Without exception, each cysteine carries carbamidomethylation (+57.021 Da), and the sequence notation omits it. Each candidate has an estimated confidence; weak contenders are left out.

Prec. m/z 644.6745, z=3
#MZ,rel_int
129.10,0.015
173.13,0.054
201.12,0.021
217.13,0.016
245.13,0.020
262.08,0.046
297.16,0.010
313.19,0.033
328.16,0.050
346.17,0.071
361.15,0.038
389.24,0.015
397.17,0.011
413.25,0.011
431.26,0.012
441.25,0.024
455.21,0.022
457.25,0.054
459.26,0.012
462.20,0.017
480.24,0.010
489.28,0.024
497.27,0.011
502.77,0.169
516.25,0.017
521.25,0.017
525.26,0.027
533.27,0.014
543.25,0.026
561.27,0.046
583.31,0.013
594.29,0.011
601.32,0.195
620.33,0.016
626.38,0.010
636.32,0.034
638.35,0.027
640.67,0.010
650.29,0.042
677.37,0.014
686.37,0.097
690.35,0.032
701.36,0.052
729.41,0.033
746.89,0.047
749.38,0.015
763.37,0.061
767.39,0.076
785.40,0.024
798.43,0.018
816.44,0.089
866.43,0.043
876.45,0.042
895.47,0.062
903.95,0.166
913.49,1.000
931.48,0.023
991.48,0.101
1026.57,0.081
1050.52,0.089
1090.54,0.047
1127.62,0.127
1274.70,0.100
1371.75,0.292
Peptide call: SLM(+15.99)NVPFTIPSKPDLEK
Certainty: very strong, 99%
Mass error: -3.0 ppm | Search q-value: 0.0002 | Source protein: Phosphoserine aminotransferase (PPAR00522_LOCUS22059, A0A7S0VRF6) | Residues: 325-341 | Order taken from the database: S1-L2, M3-N4, P13-D14, L15-K17
Fragment assignments: y3 = 389.24, y5 = 601.32, y6 = 729.41, y7 = 816.44, y8 = 913.49, y8^2 = 457.25, y9 = 1026.57, y10 = 1127.62, y11 = 1274.70, y12 = 1371.75, y12^2 = 686.37, b2 = 201.12, b4 = 462.20, b5 = 561.27, y1-18 = 129.10, y5-18 = 583.31, y7-18 = 798.43, y12-18^2 = 677.37, b5-64 = 497.27, b5-18 = 543.25, a2 = 173.13, a5 = 533.27, internal-PF-28 = 217.13, internal-PF = 245.13, internal-M(+15.99)N = 262.08, internal-PSK = 313.19, internal-PFT-18 = 328.16, internal-PFT = 346.17, internal-M(+15.99)NV = 361.15, internal-PDLE = 455.21, internal-PFTI = 459.26, internal-PSKPDL = 638.35

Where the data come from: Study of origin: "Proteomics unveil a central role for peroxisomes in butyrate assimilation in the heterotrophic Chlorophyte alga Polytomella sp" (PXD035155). The sample is from Polytomella sp. SAG 198.80. Conditions of this sample: strain: SAG 198.80; material: cells; medium: HBP medium with butyrate (1 gC/L); time: exponential growth phase. Proteins were cut into peptides with trypsin. The instrument in this experiment was Q Exactive HF.